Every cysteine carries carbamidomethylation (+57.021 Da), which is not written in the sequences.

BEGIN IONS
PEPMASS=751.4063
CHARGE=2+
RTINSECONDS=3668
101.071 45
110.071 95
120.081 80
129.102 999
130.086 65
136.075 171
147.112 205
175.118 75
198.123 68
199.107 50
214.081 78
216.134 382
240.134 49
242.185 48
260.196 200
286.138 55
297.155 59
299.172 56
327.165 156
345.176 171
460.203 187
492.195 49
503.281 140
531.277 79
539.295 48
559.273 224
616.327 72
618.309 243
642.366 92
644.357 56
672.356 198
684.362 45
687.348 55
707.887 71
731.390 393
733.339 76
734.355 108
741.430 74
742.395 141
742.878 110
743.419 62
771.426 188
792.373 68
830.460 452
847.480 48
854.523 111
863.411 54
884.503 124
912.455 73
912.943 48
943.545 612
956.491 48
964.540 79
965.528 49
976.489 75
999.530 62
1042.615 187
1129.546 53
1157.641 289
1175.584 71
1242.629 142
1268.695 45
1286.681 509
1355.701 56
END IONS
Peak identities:
mz,ion
129.102,y1-18
943.545,y8
1286.681,y11
830.460,y7
731.390,y6
216.134,b2
1157.641,y10
618.309,y5
559.273,b5
147.112,y1
260.196,y2
672.356,b6
771.426,b7
1042.615,y9
460.203,b4
345.176,b3
327.165,b3-18
1242.629,b11
742.395,prec-18(2+)
503.281,y4
884.503,b8
531.277,a5
707.887,y12(2+)
198.123,b2-18
130.086,y1-17
999.530,b9
1355.701,b12
644.357,a6
199.107,b2-17
242.185,y2-18
101.071,imm(Q)
Candidates, best first:
* SKEDVLVIDQDLK - 99%
Formula: C65H112N16O24 | Calculated monoisotopic mass: 1500.8035 Da | Bonds covered: 11 of 12 | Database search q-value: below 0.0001 | Measured neutral mass: 1500.798 Da | Residues whose order the peaks leave open: Q10-D11

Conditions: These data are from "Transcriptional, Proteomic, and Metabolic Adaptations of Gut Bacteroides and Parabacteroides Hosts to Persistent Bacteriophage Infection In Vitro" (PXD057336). Proteins were cut into peptides with trypsin. Which instrument and fragmentation? Orbitrap Exploris 480 and HCD.